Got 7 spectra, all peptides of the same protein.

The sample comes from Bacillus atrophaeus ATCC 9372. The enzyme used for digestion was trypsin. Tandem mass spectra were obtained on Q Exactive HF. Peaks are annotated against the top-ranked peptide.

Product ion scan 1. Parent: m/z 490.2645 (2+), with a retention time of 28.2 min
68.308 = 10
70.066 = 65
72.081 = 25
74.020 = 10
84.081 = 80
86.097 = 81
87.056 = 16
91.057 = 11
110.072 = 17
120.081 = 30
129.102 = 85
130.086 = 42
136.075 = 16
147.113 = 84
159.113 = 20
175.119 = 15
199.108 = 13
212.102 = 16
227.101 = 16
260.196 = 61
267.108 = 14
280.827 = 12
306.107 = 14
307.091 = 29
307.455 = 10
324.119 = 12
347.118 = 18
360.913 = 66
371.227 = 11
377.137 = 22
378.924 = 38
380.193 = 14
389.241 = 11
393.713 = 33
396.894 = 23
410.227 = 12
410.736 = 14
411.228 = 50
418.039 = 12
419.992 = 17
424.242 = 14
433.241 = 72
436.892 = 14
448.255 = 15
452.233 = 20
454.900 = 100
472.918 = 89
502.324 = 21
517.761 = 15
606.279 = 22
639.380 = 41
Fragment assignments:
ion	m/z
y1+ +K	147.113
y2+ +I	260.196
y3+ +E	389.241
y4+ +I	502.324
y5+ +H	639.380
y7++ +PE	433.241
b2+ +NP	212.102
y1-H2O+	129.102
y1-NH3+	130.086
y3-H2O+	371.227
y7-H2O++	424.242
b3-NH3+	324.119
a1+	87.056
int(EHI)	380.193
immonium P	70.066
immonium K-NH3	84.081
immonium L/I	86.097
immonium H	110.072
Putative peptide: NPEHIEIK
Posterior probability: 99%
Could also be: none in contention

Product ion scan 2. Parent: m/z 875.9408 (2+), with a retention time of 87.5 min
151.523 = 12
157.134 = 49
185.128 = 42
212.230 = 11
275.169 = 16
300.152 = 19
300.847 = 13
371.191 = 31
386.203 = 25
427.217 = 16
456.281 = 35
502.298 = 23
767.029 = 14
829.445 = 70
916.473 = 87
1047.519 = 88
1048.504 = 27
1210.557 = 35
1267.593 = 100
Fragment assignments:
ion	m/z
y2+ +QK	275.169
y4+ +VQ	502.298
y7+ +PTE	829.445
y8+ +S	916.473
y9+ +M	1047.519
y10+ +Y	1210.557
y11+ +G	1267.593
b2+ +AL	185.128
b4+ +EG	371.191
y3-NH3+	386.203
a2+	157.134
int(LEG)	300.152
int(PTEV)	427.217
Putative peptide: ALEGLGYMSPTEVQQK
Posterior probability: 99%
Could also be: none in contention

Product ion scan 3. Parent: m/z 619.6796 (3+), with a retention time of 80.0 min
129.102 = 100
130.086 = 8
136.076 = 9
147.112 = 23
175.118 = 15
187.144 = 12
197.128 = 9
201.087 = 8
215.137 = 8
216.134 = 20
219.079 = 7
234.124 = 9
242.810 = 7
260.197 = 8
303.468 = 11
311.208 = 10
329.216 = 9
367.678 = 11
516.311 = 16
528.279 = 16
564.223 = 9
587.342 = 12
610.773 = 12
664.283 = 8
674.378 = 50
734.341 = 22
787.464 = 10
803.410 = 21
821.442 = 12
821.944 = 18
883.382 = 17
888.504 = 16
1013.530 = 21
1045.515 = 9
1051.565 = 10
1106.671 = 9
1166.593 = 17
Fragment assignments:
ion	m/z
y1+ +R	175.118
y4+ +EIV	516.311
y5+ +A	587.342
y6+ +S	674.378
y7+ +L	787.464
y8+ +T	888.504
y9+ +Y	1051.565
y10+ +D	1166.593
y14++	821.442
b2+ +SK	216.134
b3+ +I	329.216
b3-H2O+	311.208
immonium Y	136.076
y14++ M+1	821.944
Putative peptide: SKISFKDYTLSAEIVR
Posterior probability: 90%
Could also be: none in contention

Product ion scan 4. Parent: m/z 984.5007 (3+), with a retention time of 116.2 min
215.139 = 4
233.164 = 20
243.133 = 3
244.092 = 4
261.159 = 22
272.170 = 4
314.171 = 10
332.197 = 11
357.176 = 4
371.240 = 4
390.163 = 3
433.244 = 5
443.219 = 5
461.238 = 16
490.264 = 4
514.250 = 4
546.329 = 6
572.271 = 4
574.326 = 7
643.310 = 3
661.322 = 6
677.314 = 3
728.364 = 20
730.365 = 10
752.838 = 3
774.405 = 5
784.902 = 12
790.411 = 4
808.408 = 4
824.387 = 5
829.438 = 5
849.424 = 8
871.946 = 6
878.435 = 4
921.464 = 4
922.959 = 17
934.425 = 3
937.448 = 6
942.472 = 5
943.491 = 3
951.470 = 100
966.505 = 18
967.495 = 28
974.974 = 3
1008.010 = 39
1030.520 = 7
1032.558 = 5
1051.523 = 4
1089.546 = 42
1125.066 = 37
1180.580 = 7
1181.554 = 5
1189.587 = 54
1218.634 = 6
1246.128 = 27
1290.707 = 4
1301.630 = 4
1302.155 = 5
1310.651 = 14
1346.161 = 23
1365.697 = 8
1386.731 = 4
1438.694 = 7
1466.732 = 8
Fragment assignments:
ion	m/z
y4+	490.264
y9+	1030.520
y13++	728.364
y14++ +I	784.902
y15++ +E	849.424
y16++ +F	922.959
y17++ +G	951.470
y18++ +I	1008.010
y19++ +Y	1089.546
y20++ +A	1125.066
y21++ +E	1189.587
y22++ +I	1246.128
y23++ +E	1310.651
y24++ +A	1346.161
b2+ +FL	261.159
b3+ +A	332.197
b4+ +E	461.238
b5+ +I	574.326
b7+ +EA	774.405
y8-NH3+	942.472
y13-NH3+	1438.694
y21-H2O++	1180.580
y23-H2O++	1301.630
y23-NH3++	1302.155
a2+	233.164
a4+	433.244
a5+	546.329
int(EI-CO)	215.139
int(EI)	243.133
int(LAE)	314.171
Putative peptide: FLAEIEAYIGFEIPQAEAPSREEVSR
Posterior probability: 99%
Could also be: none in contention

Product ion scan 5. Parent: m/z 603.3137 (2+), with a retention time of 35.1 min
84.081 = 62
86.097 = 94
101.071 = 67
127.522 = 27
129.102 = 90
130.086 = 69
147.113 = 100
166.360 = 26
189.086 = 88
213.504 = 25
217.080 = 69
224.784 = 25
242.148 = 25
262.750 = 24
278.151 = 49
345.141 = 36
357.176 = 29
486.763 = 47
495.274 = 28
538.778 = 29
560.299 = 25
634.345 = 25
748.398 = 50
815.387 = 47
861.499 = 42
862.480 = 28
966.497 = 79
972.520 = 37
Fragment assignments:
ion	m/z
y1+ +K	147.113
y2+ +M	278.151
y6+	748.398
y7+ +L	861.499
y8++ +Q	495.274
b2+ +SE	217.080
b3+ +Q	345.141
b7+	815.387
y1-H2O+	129.102
y1-NH3+	130.086
y8-NH3+	972.520
y8-NH3++	486.763
a2+	189.086
int(QL)	242.148
immonium K-NH3	84.081
immonium L/I	86.097
immonium Q	101.071
Putative peptide: SEQLNKDIMK
Posterior probability: 99%
Could also be: none in contention

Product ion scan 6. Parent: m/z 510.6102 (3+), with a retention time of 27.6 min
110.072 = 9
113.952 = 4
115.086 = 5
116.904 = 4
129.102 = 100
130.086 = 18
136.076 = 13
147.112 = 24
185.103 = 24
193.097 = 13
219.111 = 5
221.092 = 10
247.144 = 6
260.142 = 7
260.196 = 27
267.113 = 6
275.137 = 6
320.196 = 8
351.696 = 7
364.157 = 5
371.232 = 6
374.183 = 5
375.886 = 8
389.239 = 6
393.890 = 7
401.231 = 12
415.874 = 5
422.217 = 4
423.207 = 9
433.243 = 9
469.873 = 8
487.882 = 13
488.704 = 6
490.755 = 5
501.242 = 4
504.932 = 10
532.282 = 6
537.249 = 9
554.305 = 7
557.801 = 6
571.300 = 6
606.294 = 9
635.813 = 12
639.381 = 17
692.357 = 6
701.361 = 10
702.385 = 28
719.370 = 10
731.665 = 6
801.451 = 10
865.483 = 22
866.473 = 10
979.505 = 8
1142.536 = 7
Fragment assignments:
ion	m/z
y1+ +K	147.112
y2+ +I	260.196
y3+ +E	389.239
y5+ +HI	639.381
y5++	320.196
y7+ +PE	865.483
y7++	433.243
y8+ +N	979.505
y9++ +K	554.305
y11++ +YM	701.361
b3+ +KYM	423.207
b9++	571.300
b10++ +E	635.813
b11++ +I	692.357
y1-H2O+	129.102
y1-NH3+	130.086
y3-H2O+	371.232
b2-NH3+	275.137
precursor-NH3+++	504.932
int(MKN)	374.183
int(YMKN)	537.249
int(PEHIEI)	719.370
immonium H	110.072
immonium Y	136.076
Putative peptide: KYMKNPEHIEIK
Posterior probability: 99%
Could also be: none in contention

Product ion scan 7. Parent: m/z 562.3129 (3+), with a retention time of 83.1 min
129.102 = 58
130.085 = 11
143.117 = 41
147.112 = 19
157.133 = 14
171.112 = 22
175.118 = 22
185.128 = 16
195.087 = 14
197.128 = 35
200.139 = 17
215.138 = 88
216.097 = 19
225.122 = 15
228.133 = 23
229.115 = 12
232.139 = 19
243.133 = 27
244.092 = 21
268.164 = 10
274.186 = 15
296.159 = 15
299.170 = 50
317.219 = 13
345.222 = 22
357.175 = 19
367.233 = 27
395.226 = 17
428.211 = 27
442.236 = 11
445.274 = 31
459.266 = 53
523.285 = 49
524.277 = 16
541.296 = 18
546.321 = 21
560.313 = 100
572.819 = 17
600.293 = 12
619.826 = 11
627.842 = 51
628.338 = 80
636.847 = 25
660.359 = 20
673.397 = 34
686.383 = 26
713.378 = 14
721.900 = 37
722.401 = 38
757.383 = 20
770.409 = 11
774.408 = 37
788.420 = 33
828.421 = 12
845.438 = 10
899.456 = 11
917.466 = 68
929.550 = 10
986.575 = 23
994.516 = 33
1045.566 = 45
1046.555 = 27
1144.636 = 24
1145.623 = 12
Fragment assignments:
ion	m/z
y1+ +R	175.118
y2+ +G	232.139
y3+ +I	345.222
y4+ +N	459.266
y5+ +T	560.313
y6+ +I	673.397
y7+ +D	788.420
y8+ +E	917.466
y9+ +K	1045.566
y9++	523.285
y10+ +V	1144.636
y10++	572.819
y11++ +Q	636.847
y12++ +V	686.383
y13++ +A	721.900
b2+ +EL	243.133
b5+ +AVQ	541.296
y4-NH3+	442.236
y7-H2O+	770.409
y8-H2O+	899.456
y11-H2O++	627.842
y11-NH3++	628.338
b2-H2O+	225.122
b3-H2O+	296.159
b4-H2O+	395.226
b9-H2O+	994.516
a2+	215.138
int(AV-CO)	143.117
int(AV)	171.112
int(VQ-CO)	200.139
int(TN)	216.097
int(VQ)	228.133
y13++ M+1	722.401
Putative peptide: ELAVQVKEDITNIGR
Posterior probability: 99%
Could also be: none in contention
Probably co-isolated: LANEILDAANNTGAAVK (3+, m/z 562.30): y1+ 147.112, b2+ 185.128, b3+ 299.170, y3+ 317.219, b4+ 428.211, y5+ 445.274, y6+ 546.321, y8+ 774.408

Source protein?
ATP-dependent RNA helicase DbpA (dbpA, A0ABN3ZFV8).

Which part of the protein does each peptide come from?
SKISFKDYTLSAEIVR (2-17), ALEGLGYMSPTEVQQK (18-33), ELAVQVKEDITNIGR (83-97), KYMKNPEHIEIK (197-208), NPEHIEIK (201-208), FLAEIEAYIGFEIPQAEAPSREEVSR (353-378), SEQLNKDIMK (398-407).

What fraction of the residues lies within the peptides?
Coverage: 95 of 481 residues, 20%.